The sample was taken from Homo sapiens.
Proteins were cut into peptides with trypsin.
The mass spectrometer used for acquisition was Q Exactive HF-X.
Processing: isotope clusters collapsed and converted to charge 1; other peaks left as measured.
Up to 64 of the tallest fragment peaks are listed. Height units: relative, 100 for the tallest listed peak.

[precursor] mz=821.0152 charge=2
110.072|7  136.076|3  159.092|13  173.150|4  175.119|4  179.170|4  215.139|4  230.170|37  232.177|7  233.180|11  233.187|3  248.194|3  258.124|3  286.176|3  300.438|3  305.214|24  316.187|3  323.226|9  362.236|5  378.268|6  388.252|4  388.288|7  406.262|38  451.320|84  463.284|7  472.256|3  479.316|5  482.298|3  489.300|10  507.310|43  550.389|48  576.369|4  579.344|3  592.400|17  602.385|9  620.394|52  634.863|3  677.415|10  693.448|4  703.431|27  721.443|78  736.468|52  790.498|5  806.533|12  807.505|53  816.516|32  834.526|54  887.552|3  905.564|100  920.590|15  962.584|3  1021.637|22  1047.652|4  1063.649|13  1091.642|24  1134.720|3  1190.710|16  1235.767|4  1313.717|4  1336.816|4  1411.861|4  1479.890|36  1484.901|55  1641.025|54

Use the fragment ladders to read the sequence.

Charge 2+ and m/z 821.0152 put the neutral mass of the precursor at 1640.016 Da.

y series, reading in from the C-terminus, initial value water plus a proton (19.018):
y1 451.320: +432.302 = K(+304.21)
y2 550.389: +99.069 = V
y3 736.468: +186.079 = W
y4 807.505: +71.037 = A
y5 920.590: +113.085 = L/I
y6 1021.637: +101.047 = T
y7 1134.720: +113.083 = L/I
y8 1235.767: +101.047 = T
Last y ion to MH+: 405.26 = T with the terminal +304.21

Starting from a proton (1.007), the b series reads from the N-terminus:
b1 406.262: +405.255 = T with the terminal +304.21
b2 507.310: +101.048 = T
b3 620.394: +113.084 = L/I
b4 721.443: +101.049 = T
b5 834.526: +113.083 = L/I
b6 905.564: +71.038 = A
b7 1091.642: +186.078 = W
b8 1190.710: +99.068 = V
Subtract the last b ion from the whole peptide (MH+, less water): 432.30 = K(+304.21)

The matched peptide is [TMTpro]-TTITIAWVK[TMTpro], calculated mass 1640.016 Da. The ladders do not distinguish L from I.

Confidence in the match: 99%
Marked peaks: immonium W at 159.092, int. TI at 215.139, int. AW at 258.124, int. TIA at 286.176, intact tag at 305.214, int. TIT at 316.187, a1 at 378.268, b1 at 406.262, y1 at 451.320, int. TIAW at 472.256, a2 at 479.316, b2-18 at 489.300, b2 at 507.310, y2 at 550.389, a3 at 592.400, b3-18 at 602.385, b3 at 620.394, a4 at 693.448, b4-18 at 703.431, b4 at 721.443, y3 at 736.468, a5 at 806.533, y4 at 807.505, b5-18 at 816.516, b5 at 834.526, b6-18 at 887.552, b6 at 905.564, y5 at 920.590, y6 at 1021.637, a7 at 1063.649, b7 at 1091.642, y7 at 1134.720, b8 at 1190.710, y8 at 1235.767, p at 1641.025